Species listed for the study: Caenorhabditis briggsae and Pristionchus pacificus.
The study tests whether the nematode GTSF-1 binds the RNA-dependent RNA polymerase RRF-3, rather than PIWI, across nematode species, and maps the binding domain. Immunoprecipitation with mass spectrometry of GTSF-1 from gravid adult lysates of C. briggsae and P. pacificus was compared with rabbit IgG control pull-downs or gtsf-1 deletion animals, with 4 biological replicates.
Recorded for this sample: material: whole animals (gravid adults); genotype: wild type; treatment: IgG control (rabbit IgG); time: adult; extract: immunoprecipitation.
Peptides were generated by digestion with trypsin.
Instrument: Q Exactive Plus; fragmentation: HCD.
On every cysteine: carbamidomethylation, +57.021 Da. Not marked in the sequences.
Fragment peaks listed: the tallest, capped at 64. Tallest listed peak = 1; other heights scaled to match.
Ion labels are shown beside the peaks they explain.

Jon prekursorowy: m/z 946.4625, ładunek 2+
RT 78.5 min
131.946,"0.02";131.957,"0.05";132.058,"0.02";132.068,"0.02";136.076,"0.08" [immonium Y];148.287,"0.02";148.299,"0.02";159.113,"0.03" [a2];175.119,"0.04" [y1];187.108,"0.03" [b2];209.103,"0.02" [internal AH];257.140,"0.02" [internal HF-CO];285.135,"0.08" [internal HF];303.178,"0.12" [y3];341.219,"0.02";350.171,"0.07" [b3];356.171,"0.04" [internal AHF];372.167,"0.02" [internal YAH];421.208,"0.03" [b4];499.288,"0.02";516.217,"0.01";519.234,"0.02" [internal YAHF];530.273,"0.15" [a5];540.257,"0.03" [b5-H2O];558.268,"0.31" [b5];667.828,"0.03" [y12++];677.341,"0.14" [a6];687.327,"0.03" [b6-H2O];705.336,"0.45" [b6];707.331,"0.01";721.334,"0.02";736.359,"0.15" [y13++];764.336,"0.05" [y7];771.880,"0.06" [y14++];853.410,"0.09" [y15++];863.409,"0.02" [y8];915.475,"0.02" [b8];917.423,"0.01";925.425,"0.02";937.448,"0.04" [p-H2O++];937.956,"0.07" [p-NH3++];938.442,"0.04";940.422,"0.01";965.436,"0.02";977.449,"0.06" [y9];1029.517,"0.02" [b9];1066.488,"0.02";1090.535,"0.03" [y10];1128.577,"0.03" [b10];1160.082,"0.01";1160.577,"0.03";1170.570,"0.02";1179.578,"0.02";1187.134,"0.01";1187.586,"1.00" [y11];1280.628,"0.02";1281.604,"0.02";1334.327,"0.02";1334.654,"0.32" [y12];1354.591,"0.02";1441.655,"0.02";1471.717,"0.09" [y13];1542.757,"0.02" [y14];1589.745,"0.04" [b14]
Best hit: SVYAHFPINVSMQDAGR (confidence 0.99)
Calculated monoisotopic mass: 1890.9047 Da
Precursor mass error: +3.1 ppm
Explained intensity: 88%
Bonds covered: 11 of 16
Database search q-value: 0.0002
Neutral mass: 1890.910 Da
Residues whose order the peaks leave open: S1-V2, S11-D14, A15-G16